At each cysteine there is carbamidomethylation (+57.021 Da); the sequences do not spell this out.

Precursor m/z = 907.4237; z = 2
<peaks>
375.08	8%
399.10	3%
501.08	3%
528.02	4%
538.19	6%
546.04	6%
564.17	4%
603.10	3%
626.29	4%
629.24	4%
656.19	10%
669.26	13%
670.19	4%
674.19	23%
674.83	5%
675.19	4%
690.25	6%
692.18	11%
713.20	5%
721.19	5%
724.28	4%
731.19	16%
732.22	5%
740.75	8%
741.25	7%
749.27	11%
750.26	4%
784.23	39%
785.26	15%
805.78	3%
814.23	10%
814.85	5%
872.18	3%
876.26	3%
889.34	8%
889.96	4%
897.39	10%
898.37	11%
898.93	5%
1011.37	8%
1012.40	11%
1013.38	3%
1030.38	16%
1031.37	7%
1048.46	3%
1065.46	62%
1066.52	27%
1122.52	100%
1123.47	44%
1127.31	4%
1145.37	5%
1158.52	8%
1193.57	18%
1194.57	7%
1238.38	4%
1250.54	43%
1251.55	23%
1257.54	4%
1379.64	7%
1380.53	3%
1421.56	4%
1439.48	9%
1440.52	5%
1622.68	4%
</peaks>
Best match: GEFTEGAGPAIDMYSIR
Match confidence: very strong
Molecular formula: C79H120N20O27S
Calculated mass: 1812.8352 Da
Precursor error: -1.3 ppm
Share of listed intensity explained: 85%
Cleavages seen: 12 of 16
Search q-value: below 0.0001
Neutral mass: 1812.833 Da
Residues whose order the peaks leave open: G1-E2, P9-A10, S15-R17
Interpreted peaks:
375.08 → y3
538.19 → y4
546.04 → b5-H2O
564.17 → b5
603.10 → b6-H2O
669.26 → y5
670.19 → y5 isotope
674.19 → b7-H2O
690.25 → y13++
692.18 → b7
731.19 → b8-H2O
732.22 → b8-H2O isotope
740.75 → y14++
749.27 → b8
750.26 → b8 isotope
784.23 → y6
785.26 → y6 isotope
814.23 → y15++
889.34 → a10
897.39 → y7
898.37 → parent-H2O++
1012.40 → b11-H2O
1013.38 → b11-H2O isotope
1030.38 → b11
1031.37 → b11 isotope
1048.46 → y9-NH3
1065.46 → y9
1066.52 → y9 isotope
1122.52 → y10
1123.47 → y10 isotope
1145.37 → b12
1193.57 → y11
1194.57 → y11 isotope
1250.54 → y12
1251.55 → y12 isotope
1379.64 → y13
1380.53 → y13 isotope
1421.56 → b14-H2O
1439.48 → b14
1440.52 → b14 isotope

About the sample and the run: Organism: Rhizobium cf. leguminosarum. The protease used was trypsin. Data were collected with CID fragmentation on LTQ Orbitrap Elite. Expect fragment mass errors of up to 0.5 m/z.